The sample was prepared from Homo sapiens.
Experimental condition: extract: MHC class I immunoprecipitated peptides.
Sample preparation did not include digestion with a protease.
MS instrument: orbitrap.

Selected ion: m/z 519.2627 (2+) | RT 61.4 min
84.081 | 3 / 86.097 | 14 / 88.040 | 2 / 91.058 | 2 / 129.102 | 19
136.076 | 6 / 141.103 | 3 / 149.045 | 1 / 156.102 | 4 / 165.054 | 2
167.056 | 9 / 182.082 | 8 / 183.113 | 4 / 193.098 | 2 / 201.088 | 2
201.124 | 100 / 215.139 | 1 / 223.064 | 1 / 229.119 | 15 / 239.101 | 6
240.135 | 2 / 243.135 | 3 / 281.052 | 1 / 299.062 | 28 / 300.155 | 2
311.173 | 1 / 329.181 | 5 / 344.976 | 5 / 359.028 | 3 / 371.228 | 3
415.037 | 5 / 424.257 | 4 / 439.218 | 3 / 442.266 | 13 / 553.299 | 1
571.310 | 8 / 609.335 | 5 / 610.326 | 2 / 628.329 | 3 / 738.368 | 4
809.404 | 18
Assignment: DIAEKIEGY (fairly high, 95%)
Calculated monoisotopic mass: 1036.5077 Da; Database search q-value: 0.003; Order not fixed by the main ion series: D1-I2, E4-E7
Peak annotations: 182.082 = y(1), 239.101 = y(2), 738.368 = y(6), 809.404 = y(7), 229.119 = b(2), 300.155 = b(3), 88.040 = a(1), 201.124 = a(2), 201.088 = AE internal, 215.139 = IE-CO internal, 243.135 = IE internal, 311.173 = AEK-H2O internal, 329.181 = AEK internal, 371.228 = EKI internal, 442.266 = IAEK internal, 84.081 = K-NH3 immonium, 86.097 = L/I immonium, 136.076 = Y immonium